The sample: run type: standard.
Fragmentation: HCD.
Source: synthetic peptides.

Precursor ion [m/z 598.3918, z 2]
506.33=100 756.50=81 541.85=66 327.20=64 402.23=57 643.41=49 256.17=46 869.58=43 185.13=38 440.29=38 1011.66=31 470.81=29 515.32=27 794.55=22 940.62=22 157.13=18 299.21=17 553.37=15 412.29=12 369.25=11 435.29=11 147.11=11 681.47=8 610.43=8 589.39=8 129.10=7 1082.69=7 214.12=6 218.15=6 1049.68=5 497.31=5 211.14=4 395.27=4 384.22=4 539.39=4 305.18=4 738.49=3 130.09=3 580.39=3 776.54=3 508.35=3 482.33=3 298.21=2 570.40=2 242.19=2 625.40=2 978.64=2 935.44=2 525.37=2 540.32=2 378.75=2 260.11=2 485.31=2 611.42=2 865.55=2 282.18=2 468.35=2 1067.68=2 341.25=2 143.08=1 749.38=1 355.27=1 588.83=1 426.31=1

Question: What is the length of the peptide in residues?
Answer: Residues: 12.

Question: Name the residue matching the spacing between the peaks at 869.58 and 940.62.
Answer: Measured gap 71.04 versus residue mass 71.04: a match to alanine (A).

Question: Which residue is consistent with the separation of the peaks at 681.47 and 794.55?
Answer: The observed gap, 113.08, agrees with the residue mass of leucine or isoleucine (L/I), 113.08.

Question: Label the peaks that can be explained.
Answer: 129.10 = y1-H2O; 130.09 = y1-NH3; 143.08 = AA internal; 147.11 = y1; 157.13 = a2; 185.13 = b2; 211.14 = IP internal; 214.12 = AAA internal; 218.15 = y2; 242.19 = LK internal; 256.17 = b3; 298.21 = AIL internal; 299.21 = a4; 305.18 = y3; 327.20 = b4; 355.27 = ILK internal; 369.25 = AAIL internal; 378.75 = y7(2+); 384.22 = y4-H2O; 402.23 = y4; 412.29 = a5; 426.31 = AILK internal; 435.29 = y8(2+); 440.29 = b5; 468.35 = ILKI internal; 470.81 = y9(2+); 497.31 = y5-H2O; 506.33 = y10(2+); 515.32 = y5; 525.37 = a6; 541.85 = y11(2+); 553.37 = b6; 589.39 = parent-H2O(2+); 625.40 = y6-H2O; 643.41 = y6; 681.47 = b7; 738.49 = y7-H2O; 756.50 = y7; 776.54 = b8-H2O; 794.55 = b8; 869.58 = y8; 940.62 = y9; 978.64 = b10; 1011.66 = y10; 1049.68 = b11; 1082.69 = y11

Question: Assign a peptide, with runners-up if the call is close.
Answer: IAAAILKIPSAK 99%

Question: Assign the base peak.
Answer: That's y10(2+) at m/z 506.33, in other words the last 10 residues (AAILKIPSAK), charge 2+.